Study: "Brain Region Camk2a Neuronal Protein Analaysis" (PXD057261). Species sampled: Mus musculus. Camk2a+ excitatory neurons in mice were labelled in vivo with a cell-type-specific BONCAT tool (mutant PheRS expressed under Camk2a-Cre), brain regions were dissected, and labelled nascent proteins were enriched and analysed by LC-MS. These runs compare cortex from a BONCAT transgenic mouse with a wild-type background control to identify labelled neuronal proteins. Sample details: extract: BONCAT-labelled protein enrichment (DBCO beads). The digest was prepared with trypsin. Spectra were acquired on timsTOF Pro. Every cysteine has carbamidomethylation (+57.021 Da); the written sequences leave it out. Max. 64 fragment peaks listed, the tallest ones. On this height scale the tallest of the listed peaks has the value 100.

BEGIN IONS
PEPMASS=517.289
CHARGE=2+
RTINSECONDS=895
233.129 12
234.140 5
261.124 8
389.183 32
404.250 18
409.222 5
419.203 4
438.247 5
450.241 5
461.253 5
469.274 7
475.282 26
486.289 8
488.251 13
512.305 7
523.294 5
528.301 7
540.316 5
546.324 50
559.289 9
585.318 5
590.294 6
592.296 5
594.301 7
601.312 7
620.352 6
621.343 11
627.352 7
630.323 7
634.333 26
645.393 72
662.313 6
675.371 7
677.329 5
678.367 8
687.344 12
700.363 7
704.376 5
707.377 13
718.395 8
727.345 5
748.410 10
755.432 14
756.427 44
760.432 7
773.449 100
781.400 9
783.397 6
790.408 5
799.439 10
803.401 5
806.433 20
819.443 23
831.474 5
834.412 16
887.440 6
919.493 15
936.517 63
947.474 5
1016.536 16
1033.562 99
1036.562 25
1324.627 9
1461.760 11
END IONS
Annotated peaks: [(404.250, "y3"), (475.282, "y4"), (488.251, "b4"), (528.301, "y5-H2O"), (546.324, "y5"), (559.289, "b5"), (630.323, "b6"), (806.433, "y7"), (1033.562, "p")]
Best match: VQLM[+15.9949]AAEKK
Est. probability: 90%
PTMs: oxidation on M4
Theoretical neutral mass: 1032.5638 Da
Backbone bonds with an ion: 4 of 8
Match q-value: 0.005
Species: Mus musculus
Residues whose order the peaks leave open: V1-Q2, L3-M4, E7-K9